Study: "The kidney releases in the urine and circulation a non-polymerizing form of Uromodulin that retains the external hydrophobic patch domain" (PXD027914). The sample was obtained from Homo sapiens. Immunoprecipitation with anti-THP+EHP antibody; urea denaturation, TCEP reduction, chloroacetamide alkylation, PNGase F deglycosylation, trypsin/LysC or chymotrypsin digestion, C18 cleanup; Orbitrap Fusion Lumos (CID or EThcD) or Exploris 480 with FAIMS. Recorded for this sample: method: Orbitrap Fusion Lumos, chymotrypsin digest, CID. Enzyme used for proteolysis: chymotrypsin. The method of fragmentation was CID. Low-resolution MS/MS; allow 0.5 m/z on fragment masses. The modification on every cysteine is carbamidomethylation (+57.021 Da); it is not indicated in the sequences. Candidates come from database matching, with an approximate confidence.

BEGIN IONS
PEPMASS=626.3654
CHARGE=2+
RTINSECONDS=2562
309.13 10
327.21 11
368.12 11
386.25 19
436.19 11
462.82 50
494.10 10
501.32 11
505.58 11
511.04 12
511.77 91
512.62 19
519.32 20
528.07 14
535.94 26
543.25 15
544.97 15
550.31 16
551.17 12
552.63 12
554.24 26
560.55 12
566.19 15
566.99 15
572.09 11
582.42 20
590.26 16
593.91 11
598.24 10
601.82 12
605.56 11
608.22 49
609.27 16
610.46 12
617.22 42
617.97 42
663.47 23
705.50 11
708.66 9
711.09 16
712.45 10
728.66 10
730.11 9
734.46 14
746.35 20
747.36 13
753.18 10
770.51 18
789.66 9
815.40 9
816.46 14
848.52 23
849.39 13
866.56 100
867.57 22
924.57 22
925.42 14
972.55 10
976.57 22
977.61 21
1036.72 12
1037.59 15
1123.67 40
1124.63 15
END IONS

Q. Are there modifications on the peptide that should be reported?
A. Nope.

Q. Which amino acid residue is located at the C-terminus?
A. Y, that is, tyrosine.

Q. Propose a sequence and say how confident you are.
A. KFQNALLVRY [0.99]

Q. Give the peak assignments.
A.
617.22  parent-H2O^2+
1123.67  y9
848.52  y7
663.47  y5
976.57  y8
386.25  b3-H2O
550.31  y4
1124.63  y9 isotope
734.46  y6
849.39  y7 isotope
501.32  b4-NH3
815.40  b7

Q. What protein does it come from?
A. Albumin (ALB, P02768), residues 426 to 435.

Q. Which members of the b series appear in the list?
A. b7.

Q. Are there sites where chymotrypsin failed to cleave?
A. 3, after F2, L6 and L7.